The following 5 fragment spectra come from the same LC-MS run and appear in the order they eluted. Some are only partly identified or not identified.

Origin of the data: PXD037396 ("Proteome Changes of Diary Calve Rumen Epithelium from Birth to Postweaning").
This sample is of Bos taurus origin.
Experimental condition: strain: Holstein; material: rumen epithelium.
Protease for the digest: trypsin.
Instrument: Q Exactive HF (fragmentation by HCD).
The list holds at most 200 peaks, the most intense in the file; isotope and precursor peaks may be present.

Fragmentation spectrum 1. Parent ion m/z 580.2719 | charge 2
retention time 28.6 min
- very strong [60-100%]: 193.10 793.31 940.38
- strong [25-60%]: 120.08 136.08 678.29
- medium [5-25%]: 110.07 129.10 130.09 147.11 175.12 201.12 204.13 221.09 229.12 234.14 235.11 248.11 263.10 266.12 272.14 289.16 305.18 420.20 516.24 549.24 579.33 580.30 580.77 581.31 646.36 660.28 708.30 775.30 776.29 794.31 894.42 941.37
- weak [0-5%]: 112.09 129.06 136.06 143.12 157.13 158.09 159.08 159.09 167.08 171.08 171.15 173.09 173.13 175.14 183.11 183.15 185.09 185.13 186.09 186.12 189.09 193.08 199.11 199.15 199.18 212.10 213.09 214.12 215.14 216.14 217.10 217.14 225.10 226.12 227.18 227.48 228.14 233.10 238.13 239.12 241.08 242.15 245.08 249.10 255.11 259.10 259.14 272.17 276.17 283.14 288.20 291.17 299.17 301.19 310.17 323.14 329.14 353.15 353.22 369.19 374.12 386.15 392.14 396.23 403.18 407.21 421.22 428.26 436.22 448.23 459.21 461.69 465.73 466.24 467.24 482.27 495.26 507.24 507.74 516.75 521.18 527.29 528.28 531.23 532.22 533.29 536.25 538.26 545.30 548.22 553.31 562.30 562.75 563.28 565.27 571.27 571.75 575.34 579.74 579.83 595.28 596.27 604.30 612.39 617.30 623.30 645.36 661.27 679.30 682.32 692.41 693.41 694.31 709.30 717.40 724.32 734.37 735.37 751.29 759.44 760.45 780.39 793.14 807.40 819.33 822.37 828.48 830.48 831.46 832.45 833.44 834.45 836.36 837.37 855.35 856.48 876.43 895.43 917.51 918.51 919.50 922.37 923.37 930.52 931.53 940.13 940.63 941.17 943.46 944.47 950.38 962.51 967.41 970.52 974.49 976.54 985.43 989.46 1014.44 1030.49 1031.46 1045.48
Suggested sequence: GAHSLEEMASK
P(correct): 90%
Molecular formula: C47H78N14O18S
Precursor mass error: -4.0 ppm
Share of listed intensity explained: 14%
Species: Bos taurus
Peptide ends: one end was not made by the enzyme
Peaks accounted for: 110.07 [immonium H]; 894.42 [y8]; 147.11 [y1]; 129.10 [y1-H2O]; 234.14 [y2]; 516.24 [y9 2+]; 266.12 [b3]; 248.11 [b3-H2O]; 130.09 [y1-NH3]; 305.18 [y3]; 571.27 [parent-H2O 2+]; 807.40 [y7]; 507.24 [y9-H2O 2+]; 724.32 [b7]; 895.43 [y8 isotope]; 571.75 [parent-NH3 2+]; 466.24 [b5]; 353.15 [b4]; 694.31 [y6]; 436.22 [y4]; 565.27 [y5]; 516.75 [y9 2+ isotope]; 855.35 [b8]; 507.74 [y9-H2O 2+ isotope]; 216.14 [y2-H2O]; 129.06 [b2]; 467.24 [b5 isotope]; 595.28 [b6]; 448.23 [b5-H2O]; 238.13 [a3]

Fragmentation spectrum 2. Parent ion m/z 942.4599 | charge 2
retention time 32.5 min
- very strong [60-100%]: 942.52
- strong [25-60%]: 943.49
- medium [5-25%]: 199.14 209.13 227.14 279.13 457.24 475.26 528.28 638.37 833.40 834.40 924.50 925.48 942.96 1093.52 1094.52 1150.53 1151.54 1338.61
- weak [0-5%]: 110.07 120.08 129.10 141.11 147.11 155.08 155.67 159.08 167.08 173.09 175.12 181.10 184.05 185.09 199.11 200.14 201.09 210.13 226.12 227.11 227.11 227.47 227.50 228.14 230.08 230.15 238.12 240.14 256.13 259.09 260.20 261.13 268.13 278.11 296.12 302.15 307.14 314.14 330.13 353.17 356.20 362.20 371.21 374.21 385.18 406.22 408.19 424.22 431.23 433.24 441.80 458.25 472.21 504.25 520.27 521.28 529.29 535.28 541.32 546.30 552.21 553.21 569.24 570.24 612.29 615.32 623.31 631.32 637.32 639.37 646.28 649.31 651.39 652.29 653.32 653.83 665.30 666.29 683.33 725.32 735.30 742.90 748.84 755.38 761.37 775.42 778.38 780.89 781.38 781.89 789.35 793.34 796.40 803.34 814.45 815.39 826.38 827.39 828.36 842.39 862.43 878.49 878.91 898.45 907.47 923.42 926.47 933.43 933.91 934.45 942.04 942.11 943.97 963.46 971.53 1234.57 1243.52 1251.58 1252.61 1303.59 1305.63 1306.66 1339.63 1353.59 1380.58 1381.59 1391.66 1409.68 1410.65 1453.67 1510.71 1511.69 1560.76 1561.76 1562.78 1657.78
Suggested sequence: (+26)-VTFTASTGPYPSESANTK
P(correct): 85%
Precursor mass error: +5.5 ppm
Share of listed intensity explained: 31%
Species: Bos taurus
Peaks accounted for: 833.40 [y8]; 457.24 [b4-H2O]; 1150.53 [y11]; 209.13 [b2-H2O]; 227.14 [b2]; 528.28 [b5-H2O]; 1093.52 [y10]; 1338.61 [y13]; 199.14 [a2]; 1151.54 [y11 isotope]; 475.26 [b4]; 1094.52 [y10 isotope]; 834.40 [y8 isotope]; 1251.58 [y12]; 356.20 [b3-H2O]; 520.27 [y5]; 458.25 [b4-H2O isotope]; 546.30 [b5]; 472.21 [internal-PSESA]; 1510.71 [y15]; 147.11 [y1]; 314.14 [internal-PSE]; 374.21 [b3]; 256.13 [internal-TGP]; 615.32 [b6-H2O]; 1409.68 [y14]; 129.10 [y1-H2O]; 155.08 [internal-GP]; 185.09 [internal-PS]; 1234.57 [y12-NH3]; 167.08 [internal-PS-H2O]; 529.29 [b5-H2O isotope]; 1657.78 [y16]; 1391.66 [y14-H2O]; 261.13 [internal-PY]; 649.31 [y6]; 815.39 [y8-H2O]; 433.24 [y4]; 210.13 [b2-H2O isotope]; 933.43 [parent-H2O 2+]; 120.08 [immonium F]; 631.32 [y6-H2O]; 362.20 [y3]; 230.15 [y2-H2O]; 521.28 [y5 isotope]; 238.12 [internal-TGP-H2O]; 173.09 [internal-TA]; 159.08 [internal-AS]

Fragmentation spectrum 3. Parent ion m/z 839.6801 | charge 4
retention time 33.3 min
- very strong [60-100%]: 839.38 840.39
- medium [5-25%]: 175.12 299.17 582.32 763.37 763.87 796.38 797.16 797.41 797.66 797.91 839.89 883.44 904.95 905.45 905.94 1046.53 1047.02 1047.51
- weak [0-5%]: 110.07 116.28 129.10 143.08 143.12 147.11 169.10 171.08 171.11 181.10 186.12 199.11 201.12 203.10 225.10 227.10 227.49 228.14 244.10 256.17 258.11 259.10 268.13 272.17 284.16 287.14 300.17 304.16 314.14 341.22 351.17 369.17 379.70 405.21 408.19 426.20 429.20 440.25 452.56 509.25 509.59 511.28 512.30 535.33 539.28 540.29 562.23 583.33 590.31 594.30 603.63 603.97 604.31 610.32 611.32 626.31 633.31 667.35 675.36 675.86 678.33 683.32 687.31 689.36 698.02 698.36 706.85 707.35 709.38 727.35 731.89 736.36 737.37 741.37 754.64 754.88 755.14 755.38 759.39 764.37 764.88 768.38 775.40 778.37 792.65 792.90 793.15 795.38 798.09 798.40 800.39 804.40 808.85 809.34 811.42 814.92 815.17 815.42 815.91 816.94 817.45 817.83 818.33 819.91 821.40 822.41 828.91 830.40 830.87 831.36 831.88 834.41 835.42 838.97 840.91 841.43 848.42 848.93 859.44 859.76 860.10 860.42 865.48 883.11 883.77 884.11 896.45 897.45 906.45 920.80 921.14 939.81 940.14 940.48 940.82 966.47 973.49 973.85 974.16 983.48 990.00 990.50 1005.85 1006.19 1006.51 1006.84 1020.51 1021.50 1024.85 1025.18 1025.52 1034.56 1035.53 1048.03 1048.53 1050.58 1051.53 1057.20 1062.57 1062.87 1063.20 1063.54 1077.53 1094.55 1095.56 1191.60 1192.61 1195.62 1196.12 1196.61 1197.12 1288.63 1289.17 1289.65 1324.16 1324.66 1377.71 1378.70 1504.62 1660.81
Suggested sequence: GLP(ox)GPTGLAGEP(ox)GKP(ox)GIP(ox)GLP(ox)GPAGSVGEAGRP(ox)GER
P(correct): 70%
Peaks accounted for: 797.41 [y25 3+]; 904.95 [y19 2+]; 905.45 [y19 2+ isotope]; 763.37 [y16 2+]; 1047.02 [y22 2+ isotope]; 1046.53 [y22 2+]; 763.87 [y16 2+ isotope]; 175.12 [y1]; 582.32 [internal-P(ox)GKP(ox)GI]; 905.94 [y19 2+ 2nd isotope]; 299.17 [internal-P(ox)GK]; 171.08 [internal-P(ox)G]; 883.11 [y28 3+]; 940.14 [y30 3+ isotope]; 859.44 [b19 2+]; 764.37 [y16 2+ 2nd isotope]; 509.25 [y16 3+]; 940.48 [y30 3+ 2nd isotope]; 1196.12 [y25 2+ isotope]; 539.28 [b6]; 143.12 [a2]; 906.45 [y19 2+ 3rd isotope]; 603.63 [y19 3+]; 1196.61 [y25 2+ 2nd isotope]; 284.16 [b3]; 171.11 [b2]; 1195.62 [y25 2+]; 939.81 [y30 3+]; 509.59 [y16 3+ isotope]; 1377.71 [b15]; 920.80 [y29 3+]; 511.28 [a6]; 848.42 [y18 2+]; 973.49 [y31 3+]; 603.97 [y19 3+ isotope]; 1025.18 [y33 3+ isotope]; 835.42 [parent-NH3 4+]; 1006.19 [y32 3+ isotope]; 698.36 [y22 3+ isotope]; 1024.85 [y33 3+]; 940.82 [y30 3+ 3rd isotope]; 304.16 [y2]; 186.12 [internal-GK]; 1324.66 [y28 2+ isotope]; 966.47 [b11]; 819.91 [y17 2+]; 583.33 [internal-P(ox)GKP(ox)GI isotope]; 540.29 [b6 isotope]; 990.50 [y21 2+ isotope]; 1005.85 [y32 3+]; 199.11 [internal-PT]; 706.85 [y15 2+]; 256.17 [a3]; 426.20 [internal-P(ox)GPTG]; 379.70 [y7 2+]; 1197.12 [y25 2+ 3rd isotope]; 811.42 [y17-NH3 2+]; 990.00 [y21 2+]; 689.36 [b15 2+]; 707.35 [y15 2+ isotope]; 1288.63 [y27 2+]; 1324.16 [y28 2+]; 258.11 [internal-AGE]; 709.38 [b8]; 452.56 [y14 3+]; 143.08 [internal-P(ox)G-CO]; 678.33 [y14 2+]; 698.02 [y22 3+]; 896.45 [y19-NH3 2+]; 594.30 [y12 2+]; 181.10 [y3 2+]; 268.13 [internal-P(ox)GP]; 741.37 [y7-NH3]; 300.17 [internal-P(ox)GK isotope]; 287.14 [y2-NH3]; 440.25 [internal-PTGLA]; 169.10 [internal-PA]

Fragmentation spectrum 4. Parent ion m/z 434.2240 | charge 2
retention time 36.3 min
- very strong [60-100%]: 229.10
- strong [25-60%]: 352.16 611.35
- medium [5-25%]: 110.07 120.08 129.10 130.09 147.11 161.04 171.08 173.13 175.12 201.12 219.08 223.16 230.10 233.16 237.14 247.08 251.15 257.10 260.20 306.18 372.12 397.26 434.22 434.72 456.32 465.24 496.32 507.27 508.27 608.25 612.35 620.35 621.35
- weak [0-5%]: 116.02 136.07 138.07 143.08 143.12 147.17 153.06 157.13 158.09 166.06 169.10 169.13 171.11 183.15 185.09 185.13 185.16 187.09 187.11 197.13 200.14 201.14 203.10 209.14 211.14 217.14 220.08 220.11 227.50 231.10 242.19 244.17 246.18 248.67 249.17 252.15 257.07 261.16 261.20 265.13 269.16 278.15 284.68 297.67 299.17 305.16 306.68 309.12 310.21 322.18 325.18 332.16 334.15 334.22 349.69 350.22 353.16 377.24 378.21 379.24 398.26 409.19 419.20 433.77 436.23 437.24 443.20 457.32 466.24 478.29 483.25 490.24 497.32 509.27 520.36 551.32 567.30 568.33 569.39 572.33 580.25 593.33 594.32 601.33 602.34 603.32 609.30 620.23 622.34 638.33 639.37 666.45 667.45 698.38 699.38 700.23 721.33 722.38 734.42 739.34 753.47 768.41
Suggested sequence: C(pyrocam)IDVHLK
P(correct): 70%
Peaks accounted for: 229.10 [a2]; 611.35 [y5]; 352.16 [b6-H2O 2+]; 397.26 [y3]; 110.07 [immonium H]; 260.20 [y2]; 147.11 [y1]; 251.15 [internal-HL]; 496.32 [y4]; 434.22 [parent 2+]; 612.35 [y5 isotope]; 465.24 [internal-IDVH]; 257.10 [b2]; 608.25 [b5]; 230.10 [a2 isotope]; 237.14 [internal-VH]; 372.12 [b3]; 223.16 [internal-HL-CO]; 129.10 [y1-H2O]; 130.09 [y1-NH3]; 306.18 [y5 2+]; 434.72 [parent 2+ isotope]; 580.25 [a5]; 398.26 [y3 isotope]; 350.22 [internal-VHL]; 248.67 [y4 2+]; 116.02 [a1]; 466.24 [internal-IDVH isotope]; 379.24 [y3-H2O]; 242.19 [y2-H2O]; 594.32 [y5-NH3]; 721.33 [b6]; 261.20 [y2 isotope]; 252.15 [internal-HL isotope]; 297.67 [y5-NH3 2+]; 209.14 [internal-VH-CO]

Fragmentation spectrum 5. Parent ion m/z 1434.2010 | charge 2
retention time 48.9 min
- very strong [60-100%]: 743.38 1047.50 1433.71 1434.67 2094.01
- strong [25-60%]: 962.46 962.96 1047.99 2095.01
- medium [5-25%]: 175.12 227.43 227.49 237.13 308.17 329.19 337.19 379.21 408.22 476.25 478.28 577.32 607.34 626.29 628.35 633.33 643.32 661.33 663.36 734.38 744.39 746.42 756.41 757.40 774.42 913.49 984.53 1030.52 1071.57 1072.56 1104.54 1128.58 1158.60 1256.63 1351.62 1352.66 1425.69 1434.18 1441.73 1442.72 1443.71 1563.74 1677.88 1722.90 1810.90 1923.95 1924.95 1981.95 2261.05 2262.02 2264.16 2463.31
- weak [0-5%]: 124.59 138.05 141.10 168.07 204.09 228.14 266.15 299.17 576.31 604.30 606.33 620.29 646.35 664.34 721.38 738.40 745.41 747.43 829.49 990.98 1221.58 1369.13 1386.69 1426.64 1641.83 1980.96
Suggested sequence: GFTGLQGLP(ox)GP(ox)P(ox)GPTGEQGSAGIP(ox)GPFGPR
P(correct): 45%
Next best: GFTGLQGLP(ox)GPP(ox)GP(ox)TGEQGSAGIP(ox)GPFGPR (confidence 20%)
Peaks accounted for (best match): 2094.01 [y22]; 1047.50 [y22 2+]; 743.38 [y7]; 2095.01 [y22 isotope]; 962.46 [y20 2+]; 1047.99 [y22 2+ isotope]; 962.96 [y20 2+ isotope]; 1923.95 [y20]; 756.41 [b8-H2O]; 774.42 [b8]; 746.42 [a8]; 913.49 [y9]; 1071.57 [y11]; 1924.95 [y20 isotope]; 661.33 [b7]; 1128.58 [y12]; 984.53 [y10]; 1425.69 [b15]; 757.40 [b8-NH3]; 1810.90 [y19]; 329.19 [y3]; 1256.63 [y13]; 175.12 [y1]; 476.25 [b5]; 1981.95 [y21 isotope]; 643.32 [b7-H2O]; 1072.56 [y11 isotope]; 747.43 [a8 isotope]; 990.98 [y21 2+]; 1980.96 [y21]; 604.30 [b6]